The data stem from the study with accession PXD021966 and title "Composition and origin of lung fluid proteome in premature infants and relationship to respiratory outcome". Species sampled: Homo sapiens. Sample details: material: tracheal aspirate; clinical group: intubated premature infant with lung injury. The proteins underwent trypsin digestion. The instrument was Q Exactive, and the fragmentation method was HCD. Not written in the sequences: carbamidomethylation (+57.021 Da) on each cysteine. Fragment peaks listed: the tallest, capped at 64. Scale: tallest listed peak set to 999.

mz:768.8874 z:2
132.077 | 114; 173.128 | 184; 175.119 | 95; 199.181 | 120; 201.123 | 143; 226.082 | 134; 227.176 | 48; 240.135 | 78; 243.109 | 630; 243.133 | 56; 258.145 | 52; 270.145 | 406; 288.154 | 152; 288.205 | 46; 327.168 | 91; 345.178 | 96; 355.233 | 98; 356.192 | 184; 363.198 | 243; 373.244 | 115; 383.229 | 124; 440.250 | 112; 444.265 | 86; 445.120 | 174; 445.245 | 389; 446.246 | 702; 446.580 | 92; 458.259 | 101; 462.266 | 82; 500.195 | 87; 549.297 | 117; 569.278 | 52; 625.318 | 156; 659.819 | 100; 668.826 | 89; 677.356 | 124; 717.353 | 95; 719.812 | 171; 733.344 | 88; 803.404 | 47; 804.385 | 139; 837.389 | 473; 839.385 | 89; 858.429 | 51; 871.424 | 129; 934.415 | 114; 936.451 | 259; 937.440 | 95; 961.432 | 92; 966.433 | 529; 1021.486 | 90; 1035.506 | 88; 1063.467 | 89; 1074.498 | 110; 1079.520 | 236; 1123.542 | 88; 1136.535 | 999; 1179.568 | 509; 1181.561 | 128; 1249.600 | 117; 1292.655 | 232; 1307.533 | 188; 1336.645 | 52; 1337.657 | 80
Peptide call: ISSIGLECQSVTSR
ID confidence: 0.99
Chemical formula: C62H109N19O24S; Monoisotopic mass: 1535.7614 Da; Precursor mass error: -0.7 ppm; Bond coverage: 11 of 13; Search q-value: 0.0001; Protein's organism: Homo sapiens; Order not shown by the fragments: I1-S2, T12-S13
Peak assignments: [(175.12, "y1"), (363.20, "y3"), (462.27, "y4"), (549.30, "y5"), (677.36, "y6"), (837.39, "y7"), (966.43, "y8"), (1079.52, "y9"), (1136.54, "y10"), (1249.60, "y11"), (625.32, "y11²⁺"), (1336.65, "y12"), (668.83, "y12²⁺"), (201.12, "b2"), (288.15, "b3"), (458.26, "b5"), (445.25, "y4-NH3"), (659.82, "y12-H2O²⁺"), (270.15, "b3-H2O"), (383.23, "b4-H2O"), (440.25, "b5-H2O"), (173.13, "a2"), (240.14, "internal-SIG-H2O"), (243.13, "internal-LE"), (258.15, "internal-SIG"), (345.18, "internal-SSIG"), (1337.66, "y12 M+1")]